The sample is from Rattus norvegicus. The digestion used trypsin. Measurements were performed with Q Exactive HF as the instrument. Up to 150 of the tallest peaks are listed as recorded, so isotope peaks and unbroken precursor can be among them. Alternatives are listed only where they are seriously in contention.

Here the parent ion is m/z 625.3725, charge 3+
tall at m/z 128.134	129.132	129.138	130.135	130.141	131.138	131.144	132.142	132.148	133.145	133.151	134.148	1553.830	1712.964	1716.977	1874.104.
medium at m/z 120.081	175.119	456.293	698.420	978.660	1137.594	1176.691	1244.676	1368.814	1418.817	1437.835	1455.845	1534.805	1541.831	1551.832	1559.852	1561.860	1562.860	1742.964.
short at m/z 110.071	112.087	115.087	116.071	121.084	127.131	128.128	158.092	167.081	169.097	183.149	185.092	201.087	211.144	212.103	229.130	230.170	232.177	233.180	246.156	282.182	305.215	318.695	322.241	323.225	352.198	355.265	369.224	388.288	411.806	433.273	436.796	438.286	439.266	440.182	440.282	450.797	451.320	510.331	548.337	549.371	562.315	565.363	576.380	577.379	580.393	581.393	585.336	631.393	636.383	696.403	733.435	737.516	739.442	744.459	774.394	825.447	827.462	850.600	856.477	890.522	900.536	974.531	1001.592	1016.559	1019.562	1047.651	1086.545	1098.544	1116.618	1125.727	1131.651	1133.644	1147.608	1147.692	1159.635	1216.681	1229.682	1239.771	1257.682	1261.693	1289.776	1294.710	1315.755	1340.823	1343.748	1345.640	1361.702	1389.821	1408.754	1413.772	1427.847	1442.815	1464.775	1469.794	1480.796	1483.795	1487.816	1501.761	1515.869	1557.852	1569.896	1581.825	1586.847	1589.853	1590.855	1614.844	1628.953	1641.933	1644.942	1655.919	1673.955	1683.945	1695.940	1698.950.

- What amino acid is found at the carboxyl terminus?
  Arginine, symbol R.

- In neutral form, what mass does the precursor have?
  1873.096 Da, which is the difference m/z − 1.00728 multiplied by 3.

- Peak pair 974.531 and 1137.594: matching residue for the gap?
  Between the peaks lies a gap of 163.063, matching tyrosine (Y), for which the residue mass is 163.063.

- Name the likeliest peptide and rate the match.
  1. (tmtpro)-K(tmtpro)YFELEPLAR 99%

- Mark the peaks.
  y1 175.119
y2 246.156
y4 456.293
y5 585.336
y6 698.420
y7 827.462
y8 974.531
y9 1137.594
b1 737.516
b2^2 450.797
b3 1047.651
b4 1176.691
b5 1289.776
b6 1418.817
b7 1515.869
b8 1628.953
y1-NH3 158.092
y2-NH3 229.130
y4-H2O 438.286
y4-NH3 439.266
b5-H2O^2 636.383
precursor 1874.104
int PLA 282.182
int YFE 440.182
imm R-NH3 112.087
imm F 120.081
tag ion 305.215
tag reporter 127.131
tag reporter 128.128
tag reporter 128.134
tag reporter 129.132
tag reporter 129.138
tag reporter 130.135
tag reporter 130.141
tag reporter 131.138
tag reporter 131.144
tag reporter 132.142
tag reporter 132.148
tag reporter 133.145
tag reporter 133.151
tag reporter 134.148
imm F+i 121.084

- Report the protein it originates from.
  ADP-ribosylation factor like GTPase 15 (Arl15, A0ABK0LJG8), residues 210 to 219; the same sequence is also encoded elsewhere (other genes: 1).

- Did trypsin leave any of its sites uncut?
  1 skipped, after K1.

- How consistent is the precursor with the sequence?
  With a calculated m/z of 625.3726, the error comes to -0.1 ppm.

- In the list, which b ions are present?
  b1, b2, b3, b4, b5, b6, b7 and b8.